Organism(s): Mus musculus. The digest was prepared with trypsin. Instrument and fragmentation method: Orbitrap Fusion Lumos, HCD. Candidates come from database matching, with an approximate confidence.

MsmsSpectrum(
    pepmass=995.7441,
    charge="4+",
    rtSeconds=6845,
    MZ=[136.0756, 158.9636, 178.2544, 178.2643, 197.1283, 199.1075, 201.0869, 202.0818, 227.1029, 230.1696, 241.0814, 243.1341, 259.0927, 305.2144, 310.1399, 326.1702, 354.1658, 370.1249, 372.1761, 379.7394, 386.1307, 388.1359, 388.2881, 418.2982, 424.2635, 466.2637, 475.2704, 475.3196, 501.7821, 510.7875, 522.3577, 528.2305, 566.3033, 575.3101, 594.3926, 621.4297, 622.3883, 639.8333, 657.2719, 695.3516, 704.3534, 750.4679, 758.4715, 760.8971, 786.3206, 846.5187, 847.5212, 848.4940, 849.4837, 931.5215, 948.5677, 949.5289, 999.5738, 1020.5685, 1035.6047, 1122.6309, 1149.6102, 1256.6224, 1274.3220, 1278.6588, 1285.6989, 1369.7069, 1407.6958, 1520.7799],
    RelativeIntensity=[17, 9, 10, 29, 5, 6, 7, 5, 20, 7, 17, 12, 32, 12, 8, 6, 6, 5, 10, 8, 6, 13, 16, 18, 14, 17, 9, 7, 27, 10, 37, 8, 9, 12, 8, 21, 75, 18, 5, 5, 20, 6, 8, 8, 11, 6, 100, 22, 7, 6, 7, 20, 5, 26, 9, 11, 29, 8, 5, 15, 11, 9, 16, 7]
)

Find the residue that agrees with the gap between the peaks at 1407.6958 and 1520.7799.
Observed difference: 113.0841. Matching residue: leucine or isoleucine (L/I). Residue mass: 113.0841.

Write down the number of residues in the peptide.
31 residues long.

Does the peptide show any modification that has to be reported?
Yes, a TMTpro tag on the N-terminus and a TMTpro tag on K30.

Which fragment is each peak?
522.3577,y2
621.4297,y3
750.4679,y4
847.5212,y5
424.2635,y5++
948.5677,y6
1035.6047,y7
1122.6309,y8
1285.6989,y9
418.2982,b1
475.3196,b2
622.3883,b3
949.5289,b6
1020.5685,b7
1149.6102,b8
1278.6588,b9
1407.6958,b10
1520.7799,b11
931.5215,b6-H2O
594.3926,a3
199.1075,TP internal
201.0869,AE internal
202.0818,NS internal
227.1029,PE internal
241.0814,EE-H2O internal
243.1341,EL internal
259.0927,EE internal
326.1702,PEV internal
354.1658,EEL-H2O internal
370.1249,EEE-H2O internal
372.1761,EEL internal
388.1359,EEE internal
528.2305,PETAE internal
657.2719,PETAEE internal
758.4715,PEVK[TMTpro] internal
136.0756,Y immonium
305.2144,whole tag

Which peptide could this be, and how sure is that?
1. [TMTpro]-IGFPETAEEELEEIASENSDSIYSSTPEVK[TMTpro]A: 90%

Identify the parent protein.
Serine-threonine kinase receptor-associated protein (Strap, Q9Z1Z2), residues 320 to 350.